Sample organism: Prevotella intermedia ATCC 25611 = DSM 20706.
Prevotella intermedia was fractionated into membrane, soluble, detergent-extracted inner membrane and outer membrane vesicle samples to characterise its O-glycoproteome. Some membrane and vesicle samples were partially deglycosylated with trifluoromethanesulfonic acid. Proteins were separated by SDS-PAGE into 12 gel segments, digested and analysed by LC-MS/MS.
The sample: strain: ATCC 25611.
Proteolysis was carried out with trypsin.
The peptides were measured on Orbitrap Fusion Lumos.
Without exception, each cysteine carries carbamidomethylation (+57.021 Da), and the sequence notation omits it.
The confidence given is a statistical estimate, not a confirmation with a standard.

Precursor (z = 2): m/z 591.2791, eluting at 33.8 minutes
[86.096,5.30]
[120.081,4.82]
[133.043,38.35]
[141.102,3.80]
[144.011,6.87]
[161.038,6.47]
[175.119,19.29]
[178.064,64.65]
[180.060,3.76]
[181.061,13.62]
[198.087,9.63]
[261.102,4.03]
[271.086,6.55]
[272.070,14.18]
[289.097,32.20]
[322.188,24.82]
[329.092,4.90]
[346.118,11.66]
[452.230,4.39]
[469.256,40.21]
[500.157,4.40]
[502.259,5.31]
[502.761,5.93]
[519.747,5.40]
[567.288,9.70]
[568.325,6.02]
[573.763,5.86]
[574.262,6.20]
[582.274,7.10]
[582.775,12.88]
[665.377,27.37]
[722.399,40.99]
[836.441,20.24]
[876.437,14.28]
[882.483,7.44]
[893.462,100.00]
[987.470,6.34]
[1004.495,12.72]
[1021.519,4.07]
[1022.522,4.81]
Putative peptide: CQGNGPVFFR
ID confidence: very high
Not ruled out: -
Modifications: only the fixed ones | Formula: C52H76N16O14S | Mass error: -0.9 ppm | Bonds covered: 9 of 9 | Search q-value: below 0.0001 | Neutral mass: 1180.544 Da | Stretches of unproven order: none
Assignments: y(1) +R 175.119 | y(2) +F 322.188 | y(3) +F 469.256 | y(4) +V 568.325 | y(5) +P 665.377 | y(6) +G 722.399 | y(7) +N 836.441 | y(8) +G 893.462 | y(9) +Q 1021.519 | b(2) +CQ 289.097 | b(3) +G 346.118 | y(3)-NH3 452.230 | y(8)-NH3 876.437 | y(9)-NH3 1004.495 | b(2)-H2O 271.086 | b(2)-NH3 272.070 | b(3)-NH3 329.092 | b(5)-NH3 500.157 | a(1) 133.043 | a(2) 261.102 | prec-H2O 2+ 582.274 | F immonium 120.081 | y(9) isotope 1022.522